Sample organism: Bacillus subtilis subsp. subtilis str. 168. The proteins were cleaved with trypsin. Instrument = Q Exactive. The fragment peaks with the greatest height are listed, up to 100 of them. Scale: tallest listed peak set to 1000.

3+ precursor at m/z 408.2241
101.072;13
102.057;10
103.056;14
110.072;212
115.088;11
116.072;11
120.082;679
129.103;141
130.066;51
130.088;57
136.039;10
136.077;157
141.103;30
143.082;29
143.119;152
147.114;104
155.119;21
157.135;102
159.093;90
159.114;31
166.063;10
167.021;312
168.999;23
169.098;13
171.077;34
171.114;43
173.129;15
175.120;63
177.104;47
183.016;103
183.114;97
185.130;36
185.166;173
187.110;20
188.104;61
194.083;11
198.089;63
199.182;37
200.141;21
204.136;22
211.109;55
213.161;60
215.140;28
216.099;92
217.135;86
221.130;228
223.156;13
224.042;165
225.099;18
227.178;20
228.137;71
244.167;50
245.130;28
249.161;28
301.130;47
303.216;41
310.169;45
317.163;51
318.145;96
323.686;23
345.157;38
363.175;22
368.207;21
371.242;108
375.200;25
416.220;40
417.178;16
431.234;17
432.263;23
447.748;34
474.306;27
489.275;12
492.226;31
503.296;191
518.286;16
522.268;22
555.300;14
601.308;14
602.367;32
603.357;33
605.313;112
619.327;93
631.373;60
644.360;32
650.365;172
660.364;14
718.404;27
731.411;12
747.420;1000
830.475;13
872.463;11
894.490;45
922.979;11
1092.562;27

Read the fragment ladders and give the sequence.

The precursor ion (m/z 408.2241, charge 3+) has a neutral mass of 1221.650 Da.

y series, read from the C-terminus, starting from water plus a proton (19.018):
y1 147.114: +128.096 = K
y2 303.216: +156.102 = R
y3 432.263: +129.047 = E
y4 503.296: +71.033 = A
y5 650.365: +147.069 = F
y6 747.420: +97.055 = P
y7 894.490: +147.070 = F
Spacing between the final y ion and MH+: 328.17 = an open gap

Result: [328.17 Da]FPFAERK, incomplete where a mass is shown.

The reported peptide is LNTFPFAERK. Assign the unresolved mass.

LNT weighs 328.175, for the gap of 328.17.
Its calculated mass is 1221.651 Da, and the precursor gives 1221.650.

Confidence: 99%
Matched peaks: 747.420 (y6) | 120.082 (imm(F)) | 503.296 (y4) | 650.365 (y5) | 129.103 (y1-H2O) | 147.114 (y1) | 228.137 (b2) | 130.088 (y1-NH3) | 211.109 (b2-NH3) | 894.490 (y7) | 303.216 (y2) | 447.748 (y7++) | 1092.562 (y9-NH3) | 432.263 (y3) | 200.141 (a2) | 555.300 (y9++) | 102.057 (imm(E))